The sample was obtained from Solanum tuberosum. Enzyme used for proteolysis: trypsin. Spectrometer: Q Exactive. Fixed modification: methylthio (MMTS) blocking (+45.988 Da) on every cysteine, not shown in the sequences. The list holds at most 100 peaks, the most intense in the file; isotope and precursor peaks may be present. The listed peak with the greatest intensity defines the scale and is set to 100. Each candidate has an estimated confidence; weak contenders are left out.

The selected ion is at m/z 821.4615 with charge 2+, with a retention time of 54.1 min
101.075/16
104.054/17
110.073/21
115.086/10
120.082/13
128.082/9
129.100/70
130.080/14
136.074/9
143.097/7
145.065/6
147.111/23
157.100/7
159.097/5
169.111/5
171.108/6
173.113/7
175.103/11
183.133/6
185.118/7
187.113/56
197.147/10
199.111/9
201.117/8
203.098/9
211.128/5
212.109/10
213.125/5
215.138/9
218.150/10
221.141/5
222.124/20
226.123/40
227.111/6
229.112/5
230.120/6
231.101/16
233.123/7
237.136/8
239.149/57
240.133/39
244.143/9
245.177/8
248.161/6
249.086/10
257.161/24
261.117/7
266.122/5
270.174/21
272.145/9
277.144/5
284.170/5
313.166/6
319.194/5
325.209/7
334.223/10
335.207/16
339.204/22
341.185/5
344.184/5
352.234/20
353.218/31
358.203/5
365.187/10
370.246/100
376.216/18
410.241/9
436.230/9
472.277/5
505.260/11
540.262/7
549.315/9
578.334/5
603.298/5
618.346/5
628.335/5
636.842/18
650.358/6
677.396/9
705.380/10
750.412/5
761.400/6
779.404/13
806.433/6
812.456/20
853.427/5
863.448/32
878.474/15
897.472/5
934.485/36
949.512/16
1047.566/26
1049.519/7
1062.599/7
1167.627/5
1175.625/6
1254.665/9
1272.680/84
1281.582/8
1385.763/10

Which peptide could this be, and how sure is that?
{"QKLPQLAGTSIEGTAK": "almost certain, 99%"}

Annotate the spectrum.
y1+ 147.111, y2+ 218.150, b2-H2O+ 239.149, b2-NH3+ 240.133, b2+ 257.161, y3+ 319.194, int. LPQ 339.204, b3-H2O+ 352.234, b3-NH3+ 353.218, b3+ 370.246, y4+ 376.216, b8-NH3++ 410.241, y5+ 505.260, b5-NH3+ 578.334, y6+ 618.346, y13-NH3++ 628.335, y13++ 636.842, y7+ 705.380, y8+ 806.433, p-H2O++ 812.456, y9+ 863.448, y10+ 934.485, y11+ 1047.566, y12+ 1175.625, y13-H2O+ 1254.665, y13+ 1272.680, y14+ 1385.763

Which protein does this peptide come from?
transketolase (KY290_025467, A0ABQ7UVS4), residues 604 to 619; number of other genes with the same peptide: 1.

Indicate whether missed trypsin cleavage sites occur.
n = 1; after K2.